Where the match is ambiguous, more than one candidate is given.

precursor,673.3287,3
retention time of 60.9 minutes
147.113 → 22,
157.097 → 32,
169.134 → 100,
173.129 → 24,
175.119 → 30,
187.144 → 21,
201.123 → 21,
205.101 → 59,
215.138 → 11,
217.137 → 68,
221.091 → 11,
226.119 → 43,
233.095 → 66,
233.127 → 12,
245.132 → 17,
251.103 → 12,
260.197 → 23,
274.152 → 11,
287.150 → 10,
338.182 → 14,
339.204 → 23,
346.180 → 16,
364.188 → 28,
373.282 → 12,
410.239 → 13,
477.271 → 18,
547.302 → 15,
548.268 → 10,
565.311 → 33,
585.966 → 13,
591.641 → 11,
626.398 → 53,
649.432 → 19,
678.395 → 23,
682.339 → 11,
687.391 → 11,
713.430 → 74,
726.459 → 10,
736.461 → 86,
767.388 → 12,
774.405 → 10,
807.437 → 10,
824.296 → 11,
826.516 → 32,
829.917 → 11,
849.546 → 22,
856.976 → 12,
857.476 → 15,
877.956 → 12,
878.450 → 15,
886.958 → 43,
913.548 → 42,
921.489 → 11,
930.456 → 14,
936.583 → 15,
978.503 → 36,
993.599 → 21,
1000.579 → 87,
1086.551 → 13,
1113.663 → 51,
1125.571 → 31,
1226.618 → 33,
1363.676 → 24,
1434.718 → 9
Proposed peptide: YGGTNDTDNSGSISYLIIK
Certainty: 0.99
Share of listed intensity explained: 16%
Cleavages seen: 10 of 18
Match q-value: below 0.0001
Order taken from the database: Y1-G2, G3-D8, N9-S10, Y15-L16
Peak annotations: 147.113: y1; 260.197: y2; 373.282: y3; 187.144: y3++; 649.432: y5; 736.461: y6; 849.546: y7; 936.583: y8; 993.599: y9; 221.091: b2; 824.296: b8

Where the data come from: The analysed material came from Maribacter sp. MAR_2009_72. Sample details: strain: MAR_2009_72 (DSM 29384); material: cells; medium: HaHa_100V with 0.3 g/L casamino acids; treatment: galactose; dose: 2 g/L; time: harvest at OD600 0.25. Proteins were digested with trypsin. For these measurements the instrument was Q Exactive HF and fragmentation was done by HCD.